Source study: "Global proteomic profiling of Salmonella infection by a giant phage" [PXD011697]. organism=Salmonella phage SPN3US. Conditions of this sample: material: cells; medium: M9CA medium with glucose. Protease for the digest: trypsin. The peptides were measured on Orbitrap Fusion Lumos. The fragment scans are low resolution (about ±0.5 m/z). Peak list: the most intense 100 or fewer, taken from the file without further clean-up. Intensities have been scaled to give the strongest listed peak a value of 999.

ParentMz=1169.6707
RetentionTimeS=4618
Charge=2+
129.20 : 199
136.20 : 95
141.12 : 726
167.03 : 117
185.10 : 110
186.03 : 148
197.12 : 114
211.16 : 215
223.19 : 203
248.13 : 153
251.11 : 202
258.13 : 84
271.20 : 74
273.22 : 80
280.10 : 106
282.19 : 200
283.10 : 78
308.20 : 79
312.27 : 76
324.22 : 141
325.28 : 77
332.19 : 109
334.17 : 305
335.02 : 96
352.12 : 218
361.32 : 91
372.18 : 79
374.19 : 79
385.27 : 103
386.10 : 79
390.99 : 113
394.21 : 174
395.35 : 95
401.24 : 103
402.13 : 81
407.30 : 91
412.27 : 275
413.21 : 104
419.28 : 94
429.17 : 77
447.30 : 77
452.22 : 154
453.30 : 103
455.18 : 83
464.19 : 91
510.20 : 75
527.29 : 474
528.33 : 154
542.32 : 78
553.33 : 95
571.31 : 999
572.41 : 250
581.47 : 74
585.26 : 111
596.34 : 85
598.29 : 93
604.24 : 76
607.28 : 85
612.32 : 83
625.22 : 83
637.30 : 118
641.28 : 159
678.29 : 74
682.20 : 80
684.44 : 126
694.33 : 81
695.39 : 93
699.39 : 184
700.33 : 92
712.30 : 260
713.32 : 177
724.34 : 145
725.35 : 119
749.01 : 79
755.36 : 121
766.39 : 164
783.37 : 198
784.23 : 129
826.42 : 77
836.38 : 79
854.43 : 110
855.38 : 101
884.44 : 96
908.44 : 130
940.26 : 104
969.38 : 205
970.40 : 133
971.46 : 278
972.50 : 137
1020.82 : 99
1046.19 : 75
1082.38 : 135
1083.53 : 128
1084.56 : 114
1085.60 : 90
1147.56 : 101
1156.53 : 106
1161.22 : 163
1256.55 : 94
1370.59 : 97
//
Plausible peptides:
* K(+57.02)LLDNAAADLTAISGQKPLITK, probability 80%
* (+57.02)-KLLDNAAADLTAISGQKPLITK, probability 10%
The fragments leave the site open.
Precursor neutral mass: 2337.327 Da
Labelled peaks, assuming the first: {"571.31": "y5+", "527.29": "b4+", "971.46": "y9+", "412.27": "b3+", "712.30": "b6+", "572.41": "y5+ iso1", "969.38": "b9+", "282.19": "b2-NH3+", "783.37": "b7+", "699.39": "y6+", "394.21": "b3-H2O+", "766.39": "b7-NH3+", "641.28": "b5+", "528.33": "b4+ iso1", "248.13": "y2+", "972.50": "y9+ iso1", "1082.38": "b10+", "970.40": "b9+ iso1", "784.23": "b7+ iso1", "755.36": "a7+", "1084.56": "y10+", "854.43": "b8+", "413.21": "b3+ iso1", "884.44": "y8+", "553.33": "y5-H2O+", "1256.55": "y12+", "695.39": "b6-NH3+", "700.33": "y6+ iso1", "361.32": "y3+", "1085.60": "y10+ iso1", "694.33": "b6-H2O+", "836.38": "b8-H2O+", "826.42": "a8+", "510.20": "b4-NH3+", "1046.19": "b20++", "271.20": "a2+"}